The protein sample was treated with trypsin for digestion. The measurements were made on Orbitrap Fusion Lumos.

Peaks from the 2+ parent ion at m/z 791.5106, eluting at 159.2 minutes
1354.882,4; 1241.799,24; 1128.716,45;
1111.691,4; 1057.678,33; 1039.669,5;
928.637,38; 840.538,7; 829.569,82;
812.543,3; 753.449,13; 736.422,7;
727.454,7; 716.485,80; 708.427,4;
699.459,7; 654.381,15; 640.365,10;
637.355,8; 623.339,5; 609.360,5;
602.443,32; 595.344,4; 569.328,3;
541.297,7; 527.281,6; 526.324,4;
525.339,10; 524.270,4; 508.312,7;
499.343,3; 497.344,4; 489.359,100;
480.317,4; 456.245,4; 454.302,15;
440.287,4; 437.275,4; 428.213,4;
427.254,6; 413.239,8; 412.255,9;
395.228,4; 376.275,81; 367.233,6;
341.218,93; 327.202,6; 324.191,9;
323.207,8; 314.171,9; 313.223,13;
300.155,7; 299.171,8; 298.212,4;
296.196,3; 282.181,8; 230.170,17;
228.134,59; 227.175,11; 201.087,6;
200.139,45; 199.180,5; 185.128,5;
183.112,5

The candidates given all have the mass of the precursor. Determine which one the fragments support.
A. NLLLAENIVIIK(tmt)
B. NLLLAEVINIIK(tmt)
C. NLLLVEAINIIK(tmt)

The answer is B.

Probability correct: 99%
Peak assignments:
376.275  y1
489.359  y2
602.443  y3
716.485  y4
829.569  y5
928.637  y6
1057.678  y7
1128.716  y8
1241.799  y9
1354.882  y10
228.134  b2
341.218  b3
454.302  b4
525.339  b5
654.381  b6
753.449  b7
699.459  y4-NH3
812.543  y5-NH3
1039.669  y7-H2O
1111.691  y8-NH3
323.207  b3-H2O
324.191  b3-NH3
437.275  b4-NH3
508.312  b5-NH3
637.355  b6-NH3
736.422  b7-NH3
200.139  a2
313.223  a3
497.344  a5
185.128  internal LA
199.180  internal LL-CO
201.087  internal AE
227.175  internal LL
298.212  internal LLA
300.155  internal AEV
314.171  internal LAE
327.202  internal VIN
413.239  internal LAEV
427.254  internal LLAE
440.287  internal VINI
456.245  internal EVIN
230.170  tag ion